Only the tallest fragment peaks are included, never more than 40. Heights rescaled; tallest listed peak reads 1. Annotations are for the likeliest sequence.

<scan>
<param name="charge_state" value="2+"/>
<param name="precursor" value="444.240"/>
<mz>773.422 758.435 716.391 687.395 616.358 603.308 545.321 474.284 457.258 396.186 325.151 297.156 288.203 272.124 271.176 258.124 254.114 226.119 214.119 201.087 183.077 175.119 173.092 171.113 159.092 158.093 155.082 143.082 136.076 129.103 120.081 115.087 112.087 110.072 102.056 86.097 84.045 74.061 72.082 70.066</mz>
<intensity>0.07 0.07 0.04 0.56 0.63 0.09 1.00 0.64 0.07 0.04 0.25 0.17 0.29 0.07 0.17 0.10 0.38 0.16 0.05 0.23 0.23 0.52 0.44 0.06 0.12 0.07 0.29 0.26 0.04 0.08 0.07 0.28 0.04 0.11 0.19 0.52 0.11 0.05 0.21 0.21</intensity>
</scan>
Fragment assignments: 84.045 (E-H2O immonium), 86.097 (L/I immonium), 102.056 (a1), 112.087 (R-NH3 immonium), 115.087 (internal-AA-CO), 143.082 (internal-AA), 158.093 (y1-NH3), 159.092 (W immonium), 173.092 (a2), 175.119 (y1), 183.077 (b2-H2O), 201.087 (b2), 214.119 (internal-AAA), 254.114 (b3-H2O), 258.124 (internal-AW), 271.176 (y2-NH3), 272.124 (b3), 288.203 (y2), 325.151 (b4-H2O), 396.186 (b5-H2O), 457.258 (y3-NH3), 474.284 (y3), 545.321 (y4), 616.358 (y5), 687.395 (y6), 758.435 (y7)
Suggested sequence: EAAAAWLR - secure
PTMs: none
Elemental formula: C40H62N12O11
Monoisotopic mass: 886.4661 Da
Matched intensity: 82%
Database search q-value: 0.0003
From protein: LL-diaminopimelate aminotransferase (dapL1, A0ABY3YSN7)
Location: 66-73
Protein's organism: Streptomyces rimosus
Precursor neutral mass: 886.465 Da

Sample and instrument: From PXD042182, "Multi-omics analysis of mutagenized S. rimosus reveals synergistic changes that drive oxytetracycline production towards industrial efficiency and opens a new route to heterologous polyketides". Source species: Streptomyces rimosus subsp. rimosus. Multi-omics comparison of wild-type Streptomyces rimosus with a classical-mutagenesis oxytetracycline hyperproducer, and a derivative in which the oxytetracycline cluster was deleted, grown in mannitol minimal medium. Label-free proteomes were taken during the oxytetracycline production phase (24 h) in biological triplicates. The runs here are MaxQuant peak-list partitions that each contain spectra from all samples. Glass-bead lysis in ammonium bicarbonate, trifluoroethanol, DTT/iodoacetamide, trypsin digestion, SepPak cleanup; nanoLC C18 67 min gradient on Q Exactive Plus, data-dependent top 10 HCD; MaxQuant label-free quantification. The digest was prepared with trypsin. Where isotope peaks gave a fragment's charge, it was converted to its singly charged m/z.